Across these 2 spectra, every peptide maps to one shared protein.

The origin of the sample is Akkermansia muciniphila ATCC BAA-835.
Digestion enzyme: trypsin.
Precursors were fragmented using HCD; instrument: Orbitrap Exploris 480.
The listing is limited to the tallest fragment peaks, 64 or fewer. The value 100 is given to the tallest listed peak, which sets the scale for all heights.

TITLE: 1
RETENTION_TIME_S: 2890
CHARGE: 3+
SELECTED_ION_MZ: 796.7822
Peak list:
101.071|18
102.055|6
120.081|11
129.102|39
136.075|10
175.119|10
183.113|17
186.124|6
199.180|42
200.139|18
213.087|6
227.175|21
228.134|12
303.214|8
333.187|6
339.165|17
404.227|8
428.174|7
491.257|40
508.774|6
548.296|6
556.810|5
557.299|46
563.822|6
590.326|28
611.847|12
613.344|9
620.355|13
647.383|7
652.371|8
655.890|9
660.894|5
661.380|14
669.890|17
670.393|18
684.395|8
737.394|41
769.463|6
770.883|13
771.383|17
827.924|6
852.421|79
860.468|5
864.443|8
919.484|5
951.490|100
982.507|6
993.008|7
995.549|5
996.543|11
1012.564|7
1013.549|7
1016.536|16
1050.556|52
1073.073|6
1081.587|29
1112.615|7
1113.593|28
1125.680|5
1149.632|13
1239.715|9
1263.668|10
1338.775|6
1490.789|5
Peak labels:
mz,ion
175.12,y(1) +R
333.19,y(3) +SA
404.23,y(4) +A
491.26,y(5) +S
590.33,y(6) +V
737.39,y(7) +F
852.42,y(8) +D
951.49,y(9) +V
1050.56,y(10) +V
1149.63,y(11) +V
1263.67,y(12) +N
1490.79,y(14) +NL
860.47,y(16)++ +TK
1081.59,y(21)++
227.18,b(2) +LL
1239.72,b(12)
620.36,b(12)++
1338.78,b(13) +V
669.89,b(13)++
1073.07,y(21)-NH3++
652.37,b(7)-NH3
995.55,b(10)-NH3
611.85,b(12)-NH3++
661.38,b(13)-NH3++
199.18,a(2)
200.14,int. NL-CO
228.13,int. NL
120.08,immonium F
670.39,b(13)++ iso1
Assignment: LLGNGTLTKNLNVVVDFVSASAR
Assignment confidence: 99%
Close rivals: none close

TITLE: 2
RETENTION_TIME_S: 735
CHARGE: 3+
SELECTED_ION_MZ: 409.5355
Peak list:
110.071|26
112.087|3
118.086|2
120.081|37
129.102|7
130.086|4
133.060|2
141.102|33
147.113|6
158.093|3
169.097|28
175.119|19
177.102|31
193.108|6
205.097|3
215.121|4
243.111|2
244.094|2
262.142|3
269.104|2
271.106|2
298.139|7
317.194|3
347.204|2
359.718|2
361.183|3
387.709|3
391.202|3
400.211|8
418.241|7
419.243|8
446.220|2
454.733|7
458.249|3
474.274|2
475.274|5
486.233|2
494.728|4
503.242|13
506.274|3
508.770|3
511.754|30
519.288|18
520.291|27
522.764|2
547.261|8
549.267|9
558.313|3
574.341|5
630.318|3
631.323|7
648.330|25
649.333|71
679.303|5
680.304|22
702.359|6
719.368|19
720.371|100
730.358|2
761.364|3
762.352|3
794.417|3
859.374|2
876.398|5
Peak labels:
mz,ion
147.11,y(1) +K
262.14,y(2) +D
794.42,y(6)
454.73,y(7)++ +N
511.75,y(8)++ +N
205.10,b(2) +GF
129.10,y(1)-H2O
130.09,y(1)-NH3
446.22,y(7)-NH3++
503.24,y(8)-NH3++
177.10,a(2)
112.09,immonium R-NH3
120.08,immonium F
Assignment: GFNNTRFQDK
Assignment confidence: 99%
Close rivals: none close

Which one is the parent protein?
Large ribosomal subunit protein uL15 (rplO, B2UQM8).

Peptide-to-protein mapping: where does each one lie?
GFNNTRFQDK (66-75), LLGNGTLTKNLNVVVDFVSASAR (114-136).

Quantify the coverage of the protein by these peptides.
They account for 33 of the protein's 152 residues (22%).